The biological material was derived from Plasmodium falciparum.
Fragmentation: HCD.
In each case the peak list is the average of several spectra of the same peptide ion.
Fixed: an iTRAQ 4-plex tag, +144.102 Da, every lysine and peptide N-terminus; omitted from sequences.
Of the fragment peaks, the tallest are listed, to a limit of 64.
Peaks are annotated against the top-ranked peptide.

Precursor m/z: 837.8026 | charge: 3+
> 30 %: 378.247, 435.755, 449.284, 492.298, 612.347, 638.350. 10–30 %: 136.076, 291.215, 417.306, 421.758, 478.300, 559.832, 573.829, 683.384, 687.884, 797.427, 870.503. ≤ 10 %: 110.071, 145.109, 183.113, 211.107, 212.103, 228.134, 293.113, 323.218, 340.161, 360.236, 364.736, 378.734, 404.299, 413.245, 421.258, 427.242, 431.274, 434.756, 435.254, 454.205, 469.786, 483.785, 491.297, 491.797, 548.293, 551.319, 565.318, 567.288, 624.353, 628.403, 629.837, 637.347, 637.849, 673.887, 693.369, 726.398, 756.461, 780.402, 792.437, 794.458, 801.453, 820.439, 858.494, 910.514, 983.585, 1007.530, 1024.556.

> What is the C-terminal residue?
That is lysine (K).

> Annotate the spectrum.
638.350 [b8++] | 435.755 [b5++] | 492.298 [b6++] | 612.347 [y4] | 378.247 [y2] | 449.284 [y3] | 573.829 [b7++] | 291.215 [y1] | 797.427 [y6] | 683.384 [y5] | 687.884 [b9++] | 136.076 [Y immonium] | 417.306 [b1] | 870.503 [b5] | 629.837 [b8-NH3++] | 983.585 [b6] | 1024.556 [y8] | 378.734 [b4++] | 910.514 [y7] | 145.109 [whole tag] | 427.242 [b5-NH3++] | 454.205 [PNQN internal] | 801.453 [b11++] | 628.403 [b3] | 756.461 [b4] | 565.318 [b7-NH3++] | 228.134 [NL internal] | 360.236 [y2-H2O] | 431.274 [y3-H2O] | 212.103 [PN internal] | 780.402 [y6-NH3] | 567.288 [PNQNL internal] | 1007.530 [y8-NH3] | 293.113 [YE internal] | 340.161 [PNQ internal] | 483.785 [b6-NH3++] | 792.437 [b11-H2O++]

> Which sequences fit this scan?
KPNQNLYEVLNLNAYASK [0.99]

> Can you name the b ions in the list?
b1, b3, b4, b5, b6, b7, b8, b9 and b11.

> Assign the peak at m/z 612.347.
The ion y4 gives the peak at m/z 612.347; it corresponds to the last 4 residues (YASK), charge 1+.

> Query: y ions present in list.
y1, y2, y3, y4, y5, y6, y7 and y8.